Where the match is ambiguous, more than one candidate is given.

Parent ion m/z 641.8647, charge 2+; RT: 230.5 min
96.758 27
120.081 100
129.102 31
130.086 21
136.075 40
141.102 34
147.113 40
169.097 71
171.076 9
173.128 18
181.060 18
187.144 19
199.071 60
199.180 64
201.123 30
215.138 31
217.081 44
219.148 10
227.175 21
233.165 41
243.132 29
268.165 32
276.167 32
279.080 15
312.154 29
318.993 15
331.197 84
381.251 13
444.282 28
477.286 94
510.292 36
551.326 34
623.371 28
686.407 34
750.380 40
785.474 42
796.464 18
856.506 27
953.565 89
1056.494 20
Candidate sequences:
- ESIPAVLEIPSK [high]
PTMs: none | Elemental formula: C58H99N13O19 | Monoisotopic mass: 1281.7180 Da | Matched intensity: 64% | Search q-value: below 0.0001 | From protein: V-type proton ATPase subunit F (TRIADDRAFT_37267, B3RMB4) | Position in protein: 92-103 | Neutral mass: 1281.715 Da | Stretches of unproven order: E1-S2, L7-E8, P10-S11
Peak identities: 147.113 = y1, 331.197 = y3, 444.282 = y4, 686.407 = y6, 785.474 = y7, 856.506 = y8, 953.565 = y9, 477.286 = y9^2+, 217.081 = b2, 129.102 = y1-18, 130.086 = y1-17, 199.071 = b2-18, 312.154 = b3-18, 141.102 = int PA-28, 169.097 = int PA, 173.128 = int SI-28, 201.123 = int SI, 215.138 = int LE-28, 243.132 = int LE, 268.165 = int PAV, 381.251 = int IPAV, 510.292 = int PAVLE, 623.371 = int PAVLEI

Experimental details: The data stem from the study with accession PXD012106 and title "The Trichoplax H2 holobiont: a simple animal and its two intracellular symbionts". Organism(s): Trichoplax sp. H2. Metaproteomics of whole Trichoplax H2 animals hosting two intracellular bacterial symbionts. Pooled samples of 10 or 30 individuals were analysed to characterise symbiont physiology. No experimental contrast between conditions is designed. Digestion: trypsin. The instrument was Q Exactive, and the fragmentation method was HCD.